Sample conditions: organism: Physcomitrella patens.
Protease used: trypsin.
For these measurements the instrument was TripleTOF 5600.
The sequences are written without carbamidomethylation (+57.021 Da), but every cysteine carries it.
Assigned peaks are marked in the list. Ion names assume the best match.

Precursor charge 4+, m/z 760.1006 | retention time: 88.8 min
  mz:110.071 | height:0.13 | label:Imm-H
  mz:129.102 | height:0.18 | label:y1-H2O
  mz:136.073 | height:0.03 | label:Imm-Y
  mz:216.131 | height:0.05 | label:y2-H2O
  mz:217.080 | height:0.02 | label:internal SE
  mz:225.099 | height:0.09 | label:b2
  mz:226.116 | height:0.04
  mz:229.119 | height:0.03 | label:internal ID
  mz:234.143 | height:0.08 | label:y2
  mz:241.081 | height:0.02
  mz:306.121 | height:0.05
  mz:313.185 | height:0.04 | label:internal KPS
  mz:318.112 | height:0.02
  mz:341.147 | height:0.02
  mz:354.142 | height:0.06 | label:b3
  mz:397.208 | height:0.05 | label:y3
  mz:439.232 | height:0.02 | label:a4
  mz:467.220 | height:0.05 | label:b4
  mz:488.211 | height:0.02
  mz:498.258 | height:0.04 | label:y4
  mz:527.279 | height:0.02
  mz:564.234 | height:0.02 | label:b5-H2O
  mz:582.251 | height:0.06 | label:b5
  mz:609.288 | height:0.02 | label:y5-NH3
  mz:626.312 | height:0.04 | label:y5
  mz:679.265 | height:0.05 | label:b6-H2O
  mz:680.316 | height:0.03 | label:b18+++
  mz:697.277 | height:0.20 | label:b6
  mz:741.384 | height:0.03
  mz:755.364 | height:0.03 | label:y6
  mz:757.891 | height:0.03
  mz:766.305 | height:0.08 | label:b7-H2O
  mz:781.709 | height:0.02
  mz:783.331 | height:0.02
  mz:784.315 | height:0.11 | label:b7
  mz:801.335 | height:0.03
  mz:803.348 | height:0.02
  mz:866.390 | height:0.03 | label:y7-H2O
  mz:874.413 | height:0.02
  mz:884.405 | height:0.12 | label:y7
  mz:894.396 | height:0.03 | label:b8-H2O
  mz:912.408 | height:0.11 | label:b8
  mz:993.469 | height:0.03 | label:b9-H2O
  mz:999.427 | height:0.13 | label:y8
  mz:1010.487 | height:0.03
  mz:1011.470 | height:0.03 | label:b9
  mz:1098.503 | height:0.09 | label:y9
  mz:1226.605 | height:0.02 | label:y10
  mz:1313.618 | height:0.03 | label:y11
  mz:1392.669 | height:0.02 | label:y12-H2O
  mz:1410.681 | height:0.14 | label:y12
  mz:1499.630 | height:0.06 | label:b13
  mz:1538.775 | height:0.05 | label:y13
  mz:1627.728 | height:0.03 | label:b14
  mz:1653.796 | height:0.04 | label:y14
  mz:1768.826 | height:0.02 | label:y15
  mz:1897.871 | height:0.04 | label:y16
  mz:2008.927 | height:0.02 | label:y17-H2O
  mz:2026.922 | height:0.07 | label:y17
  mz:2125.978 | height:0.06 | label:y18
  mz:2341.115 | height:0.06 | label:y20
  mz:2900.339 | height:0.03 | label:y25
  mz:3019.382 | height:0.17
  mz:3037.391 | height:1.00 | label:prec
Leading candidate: HSEIDDSKVEEDDKPSKVDEEQTYSK
Certainty: 99%
Modifications: none | Elemental formula: C126H197N33O54 | Explained intensity: 87% | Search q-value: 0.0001 | Residues whose order the peaks leave open: S25-K26